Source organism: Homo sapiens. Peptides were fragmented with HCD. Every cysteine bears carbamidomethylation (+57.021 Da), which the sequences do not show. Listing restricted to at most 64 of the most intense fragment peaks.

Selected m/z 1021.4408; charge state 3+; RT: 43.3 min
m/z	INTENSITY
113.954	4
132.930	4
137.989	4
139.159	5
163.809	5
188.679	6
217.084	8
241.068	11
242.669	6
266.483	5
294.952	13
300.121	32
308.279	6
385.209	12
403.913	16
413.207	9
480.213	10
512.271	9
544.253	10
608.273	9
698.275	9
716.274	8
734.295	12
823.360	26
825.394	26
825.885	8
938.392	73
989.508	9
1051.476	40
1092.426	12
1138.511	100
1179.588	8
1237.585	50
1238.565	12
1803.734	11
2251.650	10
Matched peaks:
217.08: int. SE
300.12: int. PSD
413.21: int. PSDI
480.21: y4
512.27: int. PSDIV
608.27: y5
716.27: b7-H2O
734.30: b7
823.36: y7
825.39: y15^2+
938.39: y8
1051.48: y9
1092.43: b11
1138.51: y10
1237.59: y11
Best match: ASEDTTEDSGVM[+15.9949]SSPSDIVSLDSQQDSMK
Match confidence: high
Molecular formula: C120H196N32O57S2
Monoisotopic mass: 3061.2864 Da
Explained intensity: 71%
Backbone bonds with an ion: 10 of 28
Protein match: Protein cordon-bleu (COBL, O75128)
Position in protein: 399-427
Protein's organism: Homo sapiens